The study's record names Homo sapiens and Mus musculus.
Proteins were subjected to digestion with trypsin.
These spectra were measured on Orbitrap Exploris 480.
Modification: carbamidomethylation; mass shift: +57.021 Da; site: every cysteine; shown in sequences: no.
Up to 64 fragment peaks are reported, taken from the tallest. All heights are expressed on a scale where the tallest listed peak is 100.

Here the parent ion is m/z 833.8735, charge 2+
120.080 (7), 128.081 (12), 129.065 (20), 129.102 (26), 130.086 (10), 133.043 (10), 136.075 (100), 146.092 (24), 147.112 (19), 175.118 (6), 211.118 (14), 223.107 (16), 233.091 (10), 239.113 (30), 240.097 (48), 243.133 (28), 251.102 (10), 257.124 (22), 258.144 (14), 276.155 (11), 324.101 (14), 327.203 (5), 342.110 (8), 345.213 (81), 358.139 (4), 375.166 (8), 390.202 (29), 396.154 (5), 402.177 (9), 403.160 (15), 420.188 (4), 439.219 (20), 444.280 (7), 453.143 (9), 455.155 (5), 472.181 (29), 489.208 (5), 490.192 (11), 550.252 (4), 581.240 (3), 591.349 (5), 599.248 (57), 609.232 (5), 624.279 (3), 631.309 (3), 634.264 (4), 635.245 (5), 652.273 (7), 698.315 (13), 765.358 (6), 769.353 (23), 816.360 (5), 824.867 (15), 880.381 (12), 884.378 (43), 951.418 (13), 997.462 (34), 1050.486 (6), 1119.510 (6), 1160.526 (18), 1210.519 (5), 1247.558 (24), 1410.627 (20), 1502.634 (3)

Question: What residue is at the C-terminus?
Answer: Lysine, written K.

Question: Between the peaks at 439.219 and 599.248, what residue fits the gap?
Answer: Delta = 160.029; match: cysteine (C) with carbamidomethylation (residue mass 160.031).

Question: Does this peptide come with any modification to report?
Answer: No, none.

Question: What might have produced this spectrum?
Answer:
* QQYSYIDAVCYEK (prob. 99%)

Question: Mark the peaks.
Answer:
- y1-H2O, 129.10
- y1-NH3, 130.09
- imm C(cam), 133.04
- imm Y, 136.08
- y1, 147.11
- int YS-CO, 223.11
- int YS-H2O, 233.09
- b2-H2O, 239.11
- b2-NH3, 240.10
- int YS, 251.10
- b2, 257.12
- y2-H2O, 258.14
- y2, 276.16
- int CY, 324.10
- b3-H2O, 402.18
- b3-NH3, 403.16
- b3, 420.19
- y3, 439.22
- int CYE, 453.14
- b4-H2O, 489.21
- b4-NH3, 490.19
- y4-H2O, 581.24
- y4, 599.25
- y10^2, 624.28
- b5-H2O, 652.27
- y5, 698.32
- b6-H2O, 765.36
- y6, 769.35
- prec-H2O^2, 824.87
- b7-H2O, 880.38
- y7, 884.38
- b8-H2O, 951.42
- y8, 997.46
- b9-H2O, 1050.49
- y9, 1160.53
- b10-H2O, 1210.52
- y10, 1247.56
- y11, 1410.63
- b12-H2O, 1502.63

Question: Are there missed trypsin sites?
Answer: No missed cleavages.